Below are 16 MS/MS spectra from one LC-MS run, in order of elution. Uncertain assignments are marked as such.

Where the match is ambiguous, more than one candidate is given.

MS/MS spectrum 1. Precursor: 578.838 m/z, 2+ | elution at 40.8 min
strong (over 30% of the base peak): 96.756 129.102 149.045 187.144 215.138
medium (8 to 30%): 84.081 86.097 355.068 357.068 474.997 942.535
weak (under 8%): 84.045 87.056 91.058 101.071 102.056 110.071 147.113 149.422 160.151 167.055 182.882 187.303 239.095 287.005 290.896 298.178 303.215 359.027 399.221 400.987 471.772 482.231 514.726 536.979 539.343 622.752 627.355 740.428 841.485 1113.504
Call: TLTTLTNHKK
Chance of being right: 99%
Lower-ranked matches: none in contention
Mods: none | Bonds covered: 4 of 9
Peak assignments: 84.081: imm. K-17, 86.097: imm. L/I, 87.056: imm. N, 110.071: imm. H, 129.102: y1-18, 147.113: y1, 187.144: a2, 215.138: b2, 298.178: b3-18, 399.221: b4-18, 471.772: y8^2, 627.355: y5, 841.485: y7, 942.535: y8

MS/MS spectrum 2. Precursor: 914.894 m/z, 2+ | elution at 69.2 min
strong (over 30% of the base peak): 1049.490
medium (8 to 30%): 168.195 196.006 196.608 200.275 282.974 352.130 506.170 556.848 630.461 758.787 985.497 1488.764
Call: GFM[Oxidation]GNEQPSQDQTM[Oxidation]VK
Chance of being right: 60%
Lower-ranked matches: none in contention
Peak assignments: 352.130: b3, 506.170: b5-17, 985.497: y9-64, 1049.490: y9

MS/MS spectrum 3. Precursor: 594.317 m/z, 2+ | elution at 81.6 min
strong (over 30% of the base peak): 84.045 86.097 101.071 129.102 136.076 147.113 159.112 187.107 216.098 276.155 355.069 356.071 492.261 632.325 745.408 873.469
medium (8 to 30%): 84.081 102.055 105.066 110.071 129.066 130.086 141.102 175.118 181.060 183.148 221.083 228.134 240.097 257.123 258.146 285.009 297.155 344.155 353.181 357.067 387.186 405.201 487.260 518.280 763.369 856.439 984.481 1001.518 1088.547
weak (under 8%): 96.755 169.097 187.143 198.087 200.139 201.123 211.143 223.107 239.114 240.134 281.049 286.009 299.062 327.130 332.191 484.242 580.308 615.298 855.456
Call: VSQQLNLEEK
Chance of being right: 99%
Lower-ranked matches: none in contention
Mods: none | Bonds covered: 9 of 9
Peak assignments: 84.045: imm. E-18, 84.081: imm. K-17, 86.097: imm. L/I, 101.071: imm. Q, 102.055: imm. E, 129.102: y1-18, 130.086: y1-17, 147.113: y1, 159.112: a2, 169.097: b2-18, 187.107: b2, 198.087: int SQ-18, 200.139: int LN-28, 216.098: int SQ, 228.134: int LN, 257.123: int QQ, 258.146: y2-18, 276.155: y2, 297.155: b3-18, 344.155: int SQQ, 387.186: y3-18, 405.201: y3, 492.261: y8-18^2, 518.280: y4, 615.298: y5-17, 632.325: y5, 745.408: y6, 855.456: y7-18, 856.439: y7-17, 873.469: y7, 1001.518: y8, 1088.547: y9

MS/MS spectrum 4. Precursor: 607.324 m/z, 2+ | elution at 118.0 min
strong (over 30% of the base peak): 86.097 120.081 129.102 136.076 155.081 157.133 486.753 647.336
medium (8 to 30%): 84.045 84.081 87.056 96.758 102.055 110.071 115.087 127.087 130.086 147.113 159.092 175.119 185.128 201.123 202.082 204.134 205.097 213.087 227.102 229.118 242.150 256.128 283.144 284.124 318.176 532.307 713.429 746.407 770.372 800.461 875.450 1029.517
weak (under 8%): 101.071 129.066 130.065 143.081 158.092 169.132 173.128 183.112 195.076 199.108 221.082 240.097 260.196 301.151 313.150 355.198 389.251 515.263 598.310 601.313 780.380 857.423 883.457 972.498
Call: AIGPEVDTINGK
Chance of being right: 99%
Lower-ranked matches: none in contention
Mods: none | Bonds covered: 9 of 11
Peak assignments: 84.045: imm. E-18, 84.081: imm. K-17, 86.097: imm. L/I, 87.056: imm. N, 102.055: imm. E, 127.087: int GP-28, 129.102: y1-18, 130.086: y1-17, 147.113: y1, 155.081: int GP, 157.133: a2, 185.128: b2, 199.108: int PE-28, 201.123: int EV-28, 204.134: y2, 227.102: int PE, 229.118: int EV, 242.150: b3, 284.124: int GPE, 301.151: y3-17, 318.176: y3, 486.753: y9^2, 515.263: y10^2, 532.307: y5, 647.336: y6, 746.407: y7, 875.450: y8, 972.498: y9, 1029.517: y10

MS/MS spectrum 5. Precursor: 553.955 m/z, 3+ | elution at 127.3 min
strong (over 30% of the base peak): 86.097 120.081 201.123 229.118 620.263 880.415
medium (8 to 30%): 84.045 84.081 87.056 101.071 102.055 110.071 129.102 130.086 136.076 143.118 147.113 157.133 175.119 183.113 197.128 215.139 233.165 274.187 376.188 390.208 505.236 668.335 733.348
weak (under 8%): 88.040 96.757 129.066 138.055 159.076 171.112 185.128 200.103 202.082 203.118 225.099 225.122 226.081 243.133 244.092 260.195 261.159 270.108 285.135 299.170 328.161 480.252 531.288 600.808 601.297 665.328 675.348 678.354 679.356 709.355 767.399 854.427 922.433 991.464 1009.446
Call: ELAQQVHSVSTTFGR
Chance of being right: 90%
Lower-ranked matches: none in contention
Mods: none | Bonds covered: 6 of 14
Peak assignments: 84.045: imm. E-18, 86.097: imm. L/I, 101.071: imm. Q, 102.055: a1, 110.071: imm. H, 120.081: imm. F, 175.119: y1, 215.139: a2, 225.122: b2-18, 243.133: b2, 328.161: int AQQ, 480.252: y4, 600.808: y11-18^2, 601.297: y11-17^2, 665.328: y12-17^2, 668.335: y6, 709.355: y13^2, 767.399: y7, 854.427: y8

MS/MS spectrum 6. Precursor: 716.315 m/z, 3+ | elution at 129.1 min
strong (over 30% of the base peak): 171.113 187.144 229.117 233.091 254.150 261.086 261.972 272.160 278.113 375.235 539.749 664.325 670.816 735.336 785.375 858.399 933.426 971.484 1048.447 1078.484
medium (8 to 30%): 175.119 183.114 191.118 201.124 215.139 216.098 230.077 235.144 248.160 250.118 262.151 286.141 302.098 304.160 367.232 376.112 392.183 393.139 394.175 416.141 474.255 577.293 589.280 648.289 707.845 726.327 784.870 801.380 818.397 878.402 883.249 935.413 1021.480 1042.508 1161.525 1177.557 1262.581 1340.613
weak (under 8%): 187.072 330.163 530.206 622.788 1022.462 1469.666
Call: YNDGEVEYVGYGHSSDISR
Chance of being right: 99%
Lower-ranked matches: none in contention
Mods: none | Bonds covered: 15 of 18
Peak assignments: 175.119: y1, 183.114: int IS-18, 187.072: int GE, 201.124: int IS, 229.117: int EV, 230.077: int ND, 250.118: a2, 261.086: b2-17, 262.151: y2, 278.113: b2, 286.141: int GEV, 302.098: int DGE, 375.235: y3, 376.112: b3-17, 392.183: int VEY, 393.139: b3, 416.141: int NDGE, 539.749: y10^2, 577.293: y5, 589.280: y11^2, 664.325: y6, 670.816: y12^2, 726.327: y13-18^2, 735.336: y13^2, 784.870: y14^2, 785.375: y14^2+i, 801.380: y7, 858.399: y8, 935.413: y17^2, 1021.480: y9, 1078.484: y10, 1177.557: y11, 1340.613: y12, 1469.666: y13

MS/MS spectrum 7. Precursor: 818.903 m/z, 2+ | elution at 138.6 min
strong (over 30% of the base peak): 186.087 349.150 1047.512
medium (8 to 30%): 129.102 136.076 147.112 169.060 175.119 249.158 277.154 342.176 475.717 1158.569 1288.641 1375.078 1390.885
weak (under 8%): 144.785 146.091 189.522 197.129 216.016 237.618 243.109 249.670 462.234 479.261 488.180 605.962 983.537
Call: GQYLQGPLTAM[Oxidation]EANK
Chance of being right: 90%
Lower-ranked matches: none in contention
Mods: oxidation on M11 | Bonds covered: 5 of 14
Peak assignments: 129.102: y1-18, 136.076: imm. Y, 147.112: y1, 169.060: b2-17, 186.087: b2, 249.158: int YL-28, 277.154: int YL, 349.150: b3, 462.234: b4, 1047.512: y10, 1158.569: b11-18, 1288.641: y12

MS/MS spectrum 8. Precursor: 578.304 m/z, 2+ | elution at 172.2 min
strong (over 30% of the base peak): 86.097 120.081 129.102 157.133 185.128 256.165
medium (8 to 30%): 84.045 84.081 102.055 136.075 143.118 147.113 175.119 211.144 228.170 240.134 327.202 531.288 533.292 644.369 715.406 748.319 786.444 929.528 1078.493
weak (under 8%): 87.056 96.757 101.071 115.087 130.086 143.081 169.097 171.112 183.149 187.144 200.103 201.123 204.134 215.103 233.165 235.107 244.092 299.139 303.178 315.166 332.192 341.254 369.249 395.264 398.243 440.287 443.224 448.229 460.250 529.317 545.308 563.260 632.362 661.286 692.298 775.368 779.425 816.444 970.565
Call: AAFSFVPTTSK
Chance of being right: 90%
Lower-ranked matches: none in contention
Mods: none | Bonds covered: 5 of 10
Peak assignments: 84.081: imm. K-17, 115.087: a2, 120.081: imm. F, 129.102: y1-18, 130.086: y1-17, 143.081: b2, 147.113: y1, 533.292: y5, 632.362: y6, 779.425: y7
Probable second peptide in the scan: ALALAALAQQGK [z=2] - 185.128: b2, 204.134: y2, 256.165: b3, 332.192: y3, 369.249: b4, 440.287: b5, 460.250: y4, 531.288: y5, 644.369: y6, 715.406: y7, 786.444: y8, 970.565: y10

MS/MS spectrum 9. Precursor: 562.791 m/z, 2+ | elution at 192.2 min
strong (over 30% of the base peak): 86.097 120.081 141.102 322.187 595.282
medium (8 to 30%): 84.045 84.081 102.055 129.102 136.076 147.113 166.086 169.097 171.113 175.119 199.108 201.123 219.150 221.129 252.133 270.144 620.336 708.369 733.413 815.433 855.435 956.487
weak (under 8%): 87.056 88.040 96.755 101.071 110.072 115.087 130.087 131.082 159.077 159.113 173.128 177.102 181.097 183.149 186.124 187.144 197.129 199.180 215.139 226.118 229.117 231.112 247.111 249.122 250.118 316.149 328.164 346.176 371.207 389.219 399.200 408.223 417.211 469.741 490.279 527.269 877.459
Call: APTFLGTDFR
Chance of being right: 99%
Lower-ranked matches: none in contention
Mods: none | Bonds covered: 7 of 9
Peak assignments: 86.097: imm. L/I, 88.040: imm. D, 120.081: imm. F, 131.082: int GT-28, 141.102: a2, 159.077: int GT, 169.097: b2, 171.113: int LG, 175.119: y1, 181.097: int PT-18, 199.108: int PT, 221.129: int TF-28, 231.112: int TF-18, 249.122: int TF, 252.133: b3-18, 270.144: b3, 322.187: y2, 346.176: y6-17^2, 389.219: a4, 399.200: b4-18, 417.211: b4, 469.741: y8-18^2, 527.269: y9^2, 595.282: y5, 708.369: y6, 855.435: y7, 956.487: y8

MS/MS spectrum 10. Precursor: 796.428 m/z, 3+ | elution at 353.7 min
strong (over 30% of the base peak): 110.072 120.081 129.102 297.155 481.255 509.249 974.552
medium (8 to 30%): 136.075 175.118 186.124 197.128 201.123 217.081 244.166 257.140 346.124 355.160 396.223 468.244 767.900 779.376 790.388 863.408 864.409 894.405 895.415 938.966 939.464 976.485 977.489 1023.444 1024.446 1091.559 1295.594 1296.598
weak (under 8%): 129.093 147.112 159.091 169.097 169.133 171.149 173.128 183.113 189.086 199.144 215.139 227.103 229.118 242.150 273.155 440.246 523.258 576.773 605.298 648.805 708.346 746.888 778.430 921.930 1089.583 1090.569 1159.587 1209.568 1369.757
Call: SEEIVFDVVPAQVPVTVASSSVK
Chance of being right: 90%
Lower-ranked matches: none in contention
Mods: none | Bonds covered: 6 of 22
Peak assignments: 120.081: imm. F, 129.102: y1-18, 147.112: y1, 189.086: a2, 217.081: b2, 346.124: b3, 778.430: y8, 974.552: y10, 1369.757: y14

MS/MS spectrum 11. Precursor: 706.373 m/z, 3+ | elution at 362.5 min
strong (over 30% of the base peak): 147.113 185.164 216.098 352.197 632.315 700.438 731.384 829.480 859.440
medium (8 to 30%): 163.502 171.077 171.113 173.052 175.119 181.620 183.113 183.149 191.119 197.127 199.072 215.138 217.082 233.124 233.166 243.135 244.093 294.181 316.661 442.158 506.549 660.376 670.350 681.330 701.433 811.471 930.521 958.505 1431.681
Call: VRFDNVQVNTDEPPLVFK
Chance of being right: 99%
Lower-ranked matches: none in contention
Mods: none | Bonds covered: 9 of 17
Peak assignments: 147.113: y1, 197.127: y3^2, 199.072: int TD-18, 216.098: int NT, 217.082: int TD, 294.181: y2, 316.661: b5^2, 632.315: b5, 700.438: y6, 731.384: b6, 811.471: y7-18, 829.480: y7, 859.440: b7, 958.505: b8

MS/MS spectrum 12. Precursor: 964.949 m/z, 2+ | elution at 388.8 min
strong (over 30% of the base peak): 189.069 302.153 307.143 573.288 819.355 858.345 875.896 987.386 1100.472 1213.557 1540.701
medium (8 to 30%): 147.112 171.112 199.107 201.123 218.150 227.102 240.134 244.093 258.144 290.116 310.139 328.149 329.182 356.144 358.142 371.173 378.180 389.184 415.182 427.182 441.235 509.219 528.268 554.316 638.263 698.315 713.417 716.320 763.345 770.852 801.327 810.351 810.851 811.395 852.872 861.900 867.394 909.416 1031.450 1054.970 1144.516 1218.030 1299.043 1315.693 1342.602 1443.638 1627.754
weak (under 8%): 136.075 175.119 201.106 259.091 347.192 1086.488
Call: MGLSPTEIIEGYEMAC[Carbamidomethyl]K
Chance of being right: 90%
Lower-ranked matches: none in contention
Mods: carbamidomethylation on C16 | Bonds covered: 15 of 16
Peak assignments: 136.075: imm. Y, 147.112: y1, 171.112: int GL, 189.069: b2, 199.107: int PT, 201.123: int LS, 240.134: int GLS-18, 258.144: int GLS, 290.116: y2-17, 302.153: b3, 307.143: y2, 310.139: int PTE-18, 328.149: int PTE, 371.173: b4-18, 378.180: y3, 389.184: b4, 415.182: int SPTE, 441.235: int PTEI, 509.219: y4, 554.316: int PTEII, 638.263: y5, 698.315: b7-18, 716.320: b7, 770.852: y13^2, 801.327: y6, 811.395: b8-18, 858.345: y7, 861.900: y15-18^2, 987.386: y8, 1100.472: y9, 1213.557: y10, 1342.602: y11, 1443.638: y12, 1540.701: y13

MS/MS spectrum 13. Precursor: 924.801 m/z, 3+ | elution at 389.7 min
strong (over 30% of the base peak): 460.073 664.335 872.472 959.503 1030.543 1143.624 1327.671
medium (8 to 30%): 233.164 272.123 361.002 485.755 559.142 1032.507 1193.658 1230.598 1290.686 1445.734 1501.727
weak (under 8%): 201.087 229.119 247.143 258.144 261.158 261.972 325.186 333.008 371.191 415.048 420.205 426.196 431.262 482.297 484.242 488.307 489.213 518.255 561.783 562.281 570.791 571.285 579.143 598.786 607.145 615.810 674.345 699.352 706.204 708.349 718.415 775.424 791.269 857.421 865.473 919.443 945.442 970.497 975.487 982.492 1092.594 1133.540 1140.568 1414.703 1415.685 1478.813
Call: KC[Carbamidomethyl]AEPITGLTSLSSPPTGPGFGVRDDL
Chance of being right: 99%
Lower-ranked matches: none in contention
Mods: carbamidomethylation on C2 | Bonds covered: 13 of 26
Peak assignments: 229.119: y2-18, 272.123: int SSP, 420.205: b8-18^2, 482.297: int PITGL, 485.755: b9^2, 489.213: b4, 518.255: y4, 570.791: b11-18^2, 571.285: b11-17^2, 615.810: y12^2, 664.335: y13^2, 674.345: y6, 699.352: b6, 857.421: b8, 970.497: b9, 975.487: y9, 1032.507: y10, 1133.540: y11, 1140.568: b11-18, 1230.598: y12, 1327.671: y13, 1414.703: y14, 1445.734: b14, 1501.727: y15

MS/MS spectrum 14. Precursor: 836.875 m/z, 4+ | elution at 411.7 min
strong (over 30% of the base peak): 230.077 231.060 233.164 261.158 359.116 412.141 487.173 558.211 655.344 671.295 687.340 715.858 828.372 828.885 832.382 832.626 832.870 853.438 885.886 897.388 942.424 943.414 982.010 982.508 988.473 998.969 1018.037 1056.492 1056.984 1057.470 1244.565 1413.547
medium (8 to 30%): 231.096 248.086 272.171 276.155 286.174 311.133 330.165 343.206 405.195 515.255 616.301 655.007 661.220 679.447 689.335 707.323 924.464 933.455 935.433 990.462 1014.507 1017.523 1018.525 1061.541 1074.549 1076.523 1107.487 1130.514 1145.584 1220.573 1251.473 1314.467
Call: DDQQALWDNFDIIDC[Carbamidomethyl]FATDHAPHTIEEK
Chance of being right: 99%
Lower-ranked matches: none in contention
Mods: carbamidomethylation on C15 | Bonds covered: 16 of 27
Peak assignments: 231.060: b2, 276.155: y2, 359.116: b3, 405.195: y3, 487.173: b4, 558.211: b5, 671.295: b6, 828.372: y14^2, 832.382: precursor-18^4, 832.626: precursor-17^4, 832.870: precursor-17^4+i, 853.438: y7, 885.886: y15^2, 924.464: y8, 942.424: y16^2, 990.462: y17-17^2, 998.969: y17^2, 1056.492: y18^2, 1056.984: y18^2+i, 1061.541: y9, 1244.565: y21^2

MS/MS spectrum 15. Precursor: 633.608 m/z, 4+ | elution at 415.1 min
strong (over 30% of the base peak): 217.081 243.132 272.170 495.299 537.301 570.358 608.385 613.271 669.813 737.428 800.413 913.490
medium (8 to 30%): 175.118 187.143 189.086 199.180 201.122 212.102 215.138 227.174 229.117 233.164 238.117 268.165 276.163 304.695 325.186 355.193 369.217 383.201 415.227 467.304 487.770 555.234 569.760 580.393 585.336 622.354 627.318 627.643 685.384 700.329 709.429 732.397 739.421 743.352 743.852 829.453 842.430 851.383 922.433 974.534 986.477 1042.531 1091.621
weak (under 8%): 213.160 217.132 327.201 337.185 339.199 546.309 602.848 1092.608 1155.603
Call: RPGAILEPASVLATLELDDPNLVK
Chance of being right: 90%
Lower-ranked matches: none in contention
Mods: none | Bonds covered: 11 of 23
Peak assignments: 187.143: int TL-28, 199.180: int IL-28, 201.122: int LD-28, 212.102: int PN, 213.160: int VL, 215.138: int TL, 227.174: int IL, 229.117: int LD, 243.132: int LE, 304.695: b6^2, 325.186: int PNL, 327.201: int NLV, 339.199: int PGAI, 355.193: int PASV, 369.217: b7^2, 467.304: a5, 487.770: b10-18^2, 495.299: b5, 537.301: b11-18^2, 546.309: b11^2, 570.358: y5, 602.848: b12^2, 608.385: b6, 685.384: y6, 709.429: a7, 737.428: b7, 800.413: y7, 913.490: y8, 974.534: b10-18, 1042.531: y9, 1091.621: b11, 1155.603: y10

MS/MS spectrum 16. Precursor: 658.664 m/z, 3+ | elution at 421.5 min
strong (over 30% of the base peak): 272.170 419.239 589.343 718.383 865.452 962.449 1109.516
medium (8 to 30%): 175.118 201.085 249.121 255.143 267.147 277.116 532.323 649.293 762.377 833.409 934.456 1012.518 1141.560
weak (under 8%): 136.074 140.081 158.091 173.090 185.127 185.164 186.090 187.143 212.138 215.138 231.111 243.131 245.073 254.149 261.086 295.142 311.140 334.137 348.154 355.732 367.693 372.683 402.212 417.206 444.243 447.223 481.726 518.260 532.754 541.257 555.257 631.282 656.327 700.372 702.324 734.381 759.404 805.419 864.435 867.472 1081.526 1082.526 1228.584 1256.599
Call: FRDETLAEFFEGLFPR
Chance of being right: 99%
Lower-ranked matches: none in contention
Mods: none | Bonds covered: 11 of 15
Peak assignments: 158.091: y1-17, 173.090: int AE-28, 175.118: y1, 185.127: int LA, 187.143: int TL-28, 201.085: int AE, 215.138: int TL, 245.073: int DE, 249.121: int EF-28, 255.143: y2-17, 267.147: int FF-28, 272.170: y2, 277.116: int EF, 295.142: int FF, 334.137: int FEG, 348.154: int AEF, 372.683: b6-18^2, 402.212: y3-17, 417.206: b7^2, 419.239: y3, 447.223: int FEGL, 481.726: b8^2, 532.323: y4, 555.257: b9^2, 589.343: y5, 631.282: b5-18, 649.293: b5, 700.372: y6-18, 718.383: y6, 734.381: a6, 762.377: b6, 805.419: a7, 833.409: b7, 865.452: y7, 934.456: a8, 962.449: b8, 1012.518: y8, 1081.526: a9, 1109.516: b9, 1141.560: y9, 1228.584: a10, 1256.599: b10

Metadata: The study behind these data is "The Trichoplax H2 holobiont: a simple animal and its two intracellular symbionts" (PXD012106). The biological material was derived from Trichoplax sp. H2. The sample: material: whole animals. Proteins were cut into peptides with trypsin. Acquisition: HCD on Q Exactive.